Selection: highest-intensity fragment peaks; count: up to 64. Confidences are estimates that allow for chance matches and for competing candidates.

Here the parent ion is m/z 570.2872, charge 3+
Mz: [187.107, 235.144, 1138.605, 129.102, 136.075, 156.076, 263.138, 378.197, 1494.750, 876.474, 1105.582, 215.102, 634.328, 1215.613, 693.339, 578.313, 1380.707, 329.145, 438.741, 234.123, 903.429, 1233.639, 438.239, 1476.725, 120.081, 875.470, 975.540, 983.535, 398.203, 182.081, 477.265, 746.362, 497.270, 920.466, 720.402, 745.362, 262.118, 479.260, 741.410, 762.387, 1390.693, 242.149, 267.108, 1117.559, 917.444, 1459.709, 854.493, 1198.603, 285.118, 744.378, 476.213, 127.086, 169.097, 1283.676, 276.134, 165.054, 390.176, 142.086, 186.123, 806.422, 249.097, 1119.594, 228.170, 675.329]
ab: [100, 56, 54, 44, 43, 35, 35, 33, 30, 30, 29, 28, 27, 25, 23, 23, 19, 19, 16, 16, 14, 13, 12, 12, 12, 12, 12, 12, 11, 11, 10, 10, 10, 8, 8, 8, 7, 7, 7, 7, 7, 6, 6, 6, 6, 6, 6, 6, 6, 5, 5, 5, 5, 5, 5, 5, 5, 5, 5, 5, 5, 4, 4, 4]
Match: DVNFQGKNLDTVKGSS
Assignment confidence: very strong, 99%
Mods: none; Molecular formula: C72H117N21O27; Calculated mass: 1707.8428 Da; Mass error: -1.8 ppm; Share of listed intensity explained: 41%; Bond coverage: 10 of 15; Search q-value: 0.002; Protein match: Plexin-B2 (PLXNB2, O15031); Location: 684-699; Observed mass: 1707.840 Da; Order not fixed by the main ion series: D1-V2, G6-K7, K13-S16
Fragment annotation: 120.081 is Imm-F, 186.123 is int(GK), 187.107 is a2, 215.102 is b2, 228.170 is int(VK), 234.123 is int(NF-CO), 262.118 is int(NF), 276.134 is int(FQ), 329.145 is b3, 378.197 is y4, 390.176 is int(NFQ), 476.213 is b4, 477.265 is y5, 578.313 is y6, 675.329 is y7-H2O, 693.339 is y7, 806.422 is y8, 903.429 is b8, 920.466 is y9, 1105.582 is y11, 1233.639 is y12, 1380.707 is y13, 1494.750 is y14

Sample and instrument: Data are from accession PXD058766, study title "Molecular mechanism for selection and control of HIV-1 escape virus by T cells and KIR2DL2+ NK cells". Species listed for the study: Homo sapiens and Human immunodeficiency virus 1. Peptides analyzed as is, no protease digest. The experiment used Q Exactive HF as its mass spectrometer.